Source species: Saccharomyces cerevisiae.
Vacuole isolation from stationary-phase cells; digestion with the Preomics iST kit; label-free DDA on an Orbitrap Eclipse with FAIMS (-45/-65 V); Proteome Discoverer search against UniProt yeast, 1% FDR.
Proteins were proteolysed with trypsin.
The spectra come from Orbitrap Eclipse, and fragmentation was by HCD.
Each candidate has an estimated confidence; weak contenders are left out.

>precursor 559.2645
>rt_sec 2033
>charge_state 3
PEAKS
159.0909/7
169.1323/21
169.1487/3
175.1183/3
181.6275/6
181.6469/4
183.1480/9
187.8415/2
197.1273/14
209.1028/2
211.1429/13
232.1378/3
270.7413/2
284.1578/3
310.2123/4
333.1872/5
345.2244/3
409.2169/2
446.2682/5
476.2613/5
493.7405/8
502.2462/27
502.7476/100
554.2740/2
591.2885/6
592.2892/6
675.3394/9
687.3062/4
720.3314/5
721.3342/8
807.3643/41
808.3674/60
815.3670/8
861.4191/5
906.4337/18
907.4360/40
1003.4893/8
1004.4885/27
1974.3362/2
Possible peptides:
  HAISYDQWNDIASR, strong
Modifications: none; Calculated monoisotopic mass: 1674.7750 Da; Backbone bonds with an ion: 8 of 13; Source protein: Triacylglycerol lipase 5 (TGL5, Q12043); Residues: 54-67; Organism: Saccharomyces cerevisiae
Fragment assignments:
175.1183,y1 +R
333.1872,y3 +AS
446.2682,y4 +I
675.3394,y6 +ND
861.4191,y7 +W
209.1028,b2 +HA
409.2169,b4 +IS
687.3062,b6 +YD
815.3670,b7 +Q
554.2740,b5-H2O
159.0909,imm. W